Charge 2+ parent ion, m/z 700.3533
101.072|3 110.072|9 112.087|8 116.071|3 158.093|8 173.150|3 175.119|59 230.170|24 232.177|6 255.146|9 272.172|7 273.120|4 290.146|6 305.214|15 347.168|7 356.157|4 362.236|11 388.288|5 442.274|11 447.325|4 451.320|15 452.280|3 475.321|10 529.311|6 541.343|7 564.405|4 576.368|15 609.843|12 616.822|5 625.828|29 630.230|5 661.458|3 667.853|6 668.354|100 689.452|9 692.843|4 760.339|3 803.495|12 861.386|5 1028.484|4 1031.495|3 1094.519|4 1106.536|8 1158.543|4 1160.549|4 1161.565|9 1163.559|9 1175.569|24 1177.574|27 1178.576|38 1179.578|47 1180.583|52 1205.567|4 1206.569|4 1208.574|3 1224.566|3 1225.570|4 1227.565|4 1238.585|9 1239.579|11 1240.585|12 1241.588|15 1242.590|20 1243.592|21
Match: [+304.2071]-GLTLNC[+57.0215]M[+15.9949]DR
Match confidence: 99%
Monoisotopic mass: 1398.6920 Da | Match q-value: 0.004 | Order taken from the database: C6-M7
Fragment assignments:
ion	m/z
imm. R-NH3	112.087
y1-NH3+	158.093
y1+	175.119
y2-NH3+	273.120
y2+	290.146
cleaved tag	305.214
b1+	362.236
a2+	447.325
b2+	475.321
b3+	576.368
a4+	661.458
precursor-CH4SO++	668.354
b4+	689.452
y6-CH4SO+	760.339
b5+	803.495
y7-CH4SO+	861.386

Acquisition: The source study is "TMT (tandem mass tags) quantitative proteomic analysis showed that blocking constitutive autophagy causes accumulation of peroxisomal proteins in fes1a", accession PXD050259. The sample under study is from Arabidopsis thaliana. Sample conditions: material: seedlings; medium: MS solid medium. Protein digestion was performed with trypsin. Precursors were fragmented using HCD; instrument: Q Exactive HF.